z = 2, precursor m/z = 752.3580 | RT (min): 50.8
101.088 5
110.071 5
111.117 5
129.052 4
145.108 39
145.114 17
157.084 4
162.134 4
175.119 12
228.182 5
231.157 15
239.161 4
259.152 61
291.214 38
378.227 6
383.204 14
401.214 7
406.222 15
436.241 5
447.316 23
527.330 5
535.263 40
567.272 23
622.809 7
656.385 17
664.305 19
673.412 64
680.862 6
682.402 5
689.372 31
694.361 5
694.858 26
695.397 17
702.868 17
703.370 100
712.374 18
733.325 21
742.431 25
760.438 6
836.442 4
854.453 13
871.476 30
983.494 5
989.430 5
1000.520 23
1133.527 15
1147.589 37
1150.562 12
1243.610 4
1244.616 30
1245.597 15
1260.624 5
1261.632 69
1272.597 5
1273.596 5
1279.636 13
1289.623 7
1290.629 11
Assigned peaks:
ion	m/z
intact tag	145.11
a1	231.16
b1	259.15
y1	291.21
a2	378.23
internal PER	383.20
b2	406.22
y6-H3PO4^2	436.24
y2	447.32
b3	535.26
y4-NH3	656.39
b4	664.31
y4	673.41
precursor-H3PO4^2	703.37
b5-H3PO4	733.33
y5-H3PO4	742.43
y6-H3PO4	871.48
y7-H3PO4	1000.52
y8-H3PO4	1147.59
Call: [+144.1021]-NFEES[+79.9663]PERK[+144.1021] (confident, 99%)
Calculated monoisotopic mass: 1502.7010 Da
Mass error: +0.3 ppm
Share of listed intensity explained: 56%
Protein: Protein lin-54 homolog (Lin54, Q571G4)
Observed mass: 1502.701 Da
Stretches of unproven order: P6-E7

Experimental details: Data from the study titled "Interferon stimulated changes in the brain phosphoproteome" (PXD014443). Sample species: Mus musculus. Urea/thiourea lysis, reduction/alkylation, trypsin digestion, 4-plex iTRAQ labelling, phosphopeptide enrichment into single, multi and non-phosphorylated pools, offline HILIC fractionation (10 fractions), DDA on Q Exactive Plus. Experimental condition: material: primary astrocytes; extract: singly phosphorylated peptides; fraction: 2. Protease for the digest: trypsin.